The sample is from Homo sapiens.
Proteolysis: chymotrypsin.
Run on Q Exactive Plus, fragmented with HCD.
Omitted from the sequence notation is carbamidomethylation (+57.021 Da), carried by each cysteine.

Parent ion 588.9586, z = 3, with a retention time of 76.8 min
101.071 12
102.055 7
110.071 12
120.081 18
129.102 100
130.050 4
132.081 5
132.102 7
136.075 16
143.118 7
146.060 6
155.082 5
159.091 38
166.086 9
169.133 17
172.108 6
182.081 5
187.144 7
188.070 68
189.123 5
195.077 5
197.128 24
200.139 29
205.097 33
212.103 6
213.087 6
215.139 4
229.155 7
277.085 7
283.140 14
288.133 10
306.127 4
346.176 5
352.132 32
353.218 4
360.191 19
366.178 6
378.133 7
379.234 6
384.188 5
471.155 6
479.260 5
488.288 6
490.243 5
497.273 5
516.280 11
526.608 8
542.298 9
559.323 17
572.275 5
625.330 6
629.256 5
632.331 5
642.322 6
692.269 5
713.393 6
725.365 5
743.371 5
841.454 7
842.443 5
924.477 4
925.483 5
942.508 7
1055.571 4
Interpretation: AKPVYPGQTLQTEM[+15.9949]W, firm, 98%
Mods: oxidation on M14
Calculated mass: 1763.8553 Da
Precursor mass error: -0.7 ppm
Intensity explained: 42%
Bond coverage: 7 of 14
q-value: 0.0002
From protein: Peroxisomal multifunctional enzyme type 2 (HSD17B4, P51659)
Organism: Homo sapiens
Observed mass: 1763.854 Da
Stretches of unproven order: A1-K2, P3-Y5, P6-G7, L10-E13
Fragment assignments:
imm W: 159.091
y1: 205.097
y2: 352.132
b2: 200.139
internal PVY: 360.191
b5: 559.323
imm Y: 136.075
internal PGQ: 283.140
imm Q: 101.071
y2-CH4SO: 288.133
b5-NH3: 542.298
imm E: 102.055
b9: 942.508
b8: 841.454
internal TEM[+15.9949]: 378.133
internal PGQTLQ: 625.330
internal KPVY: 488.288
b7: 713.393
internal PVYPGQ: 642.322
b4-NH3: 379.234
y5-H2O: 692.269
internal PGQT: 384.188
internal PGQTL: 497.273
b9-NH3: 925.483